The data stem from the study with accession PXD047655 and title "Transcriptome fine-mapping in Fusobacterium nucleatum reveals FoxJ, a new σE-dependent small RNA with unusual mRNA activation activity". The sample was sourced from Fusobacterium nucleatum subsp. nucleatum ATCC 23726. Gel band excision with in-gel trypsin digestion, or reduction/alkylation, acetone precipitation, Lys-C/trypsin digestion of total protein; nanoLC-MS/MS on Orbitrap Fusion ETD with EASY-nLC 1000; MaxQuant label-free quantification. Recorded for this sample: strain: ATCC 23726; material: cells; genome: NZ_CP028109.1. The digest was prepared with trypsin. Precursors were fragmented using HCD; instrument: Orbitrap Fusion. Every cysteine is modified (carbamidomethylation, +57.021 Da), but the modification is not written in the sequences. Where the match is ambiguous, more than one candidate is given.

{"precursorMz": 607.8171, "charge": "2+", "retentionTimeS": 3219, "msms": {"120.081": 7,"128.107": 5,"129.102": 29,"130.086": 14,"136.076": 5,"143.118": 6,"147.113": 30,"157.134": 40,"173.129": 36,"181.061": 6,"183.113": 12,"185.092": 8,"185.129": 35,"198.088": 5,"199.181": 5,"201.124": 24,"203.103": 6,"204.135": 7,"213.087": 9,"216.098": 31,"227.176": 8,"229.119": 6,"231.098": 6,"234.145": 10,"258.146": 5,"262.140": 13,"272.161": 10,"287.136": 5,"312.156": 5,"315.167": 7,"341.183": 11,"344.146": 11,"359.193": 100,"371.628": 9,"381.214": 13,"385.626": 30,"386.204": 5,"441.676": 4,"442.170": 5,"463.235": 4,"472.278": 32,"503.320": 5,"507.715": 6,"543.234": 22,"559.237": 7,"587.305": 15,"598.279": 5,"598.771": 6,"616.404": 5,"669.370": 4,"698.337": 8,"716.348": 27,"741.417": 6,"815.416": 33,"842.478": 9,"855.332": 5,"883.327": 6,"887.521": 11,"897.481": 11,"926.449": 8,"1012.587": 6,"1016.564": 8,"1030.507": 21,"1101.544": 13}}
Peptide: IASQVEDLPDK
How sure: 99%
Mods: none
Elemental formula: C52H87N13O20
Mass error: +0.5 ppm
Explained intensity: 64%
Cleavages seen: 10 of 10
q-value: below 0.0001
Taxon: Fusobacterium nucleatum
Neutral mass: 1213.620 Da
Stretches of unproven order: none
Fragment annotation: 147.113: y1, 262.140: y2, 359.193: y3, 472.278: y4, 587.305: y5, 716.348: y6, 815.416: y7, 1030.507: y9, 1101.544: y10, 185.129: b2, 272.161: b3, 129.102: y1-H2O, 130.086: y1-NH3, 341.183: y3-H2O, 698.337: y6-H2O, 926.449: y8-NH3, 463.235: y8-H2O(2+), 157.134: a2, 185.092: PD-CO internal, 198.088: SQ-H2O internal, 201.124: VE-CO internal, 213.087: PD internal, 216.098: SQ internal, 229.119: VE internal, 287.136: ASQ internal, 315.167: SQV internal, 344.146: VED internal, 386.204: ASQV internal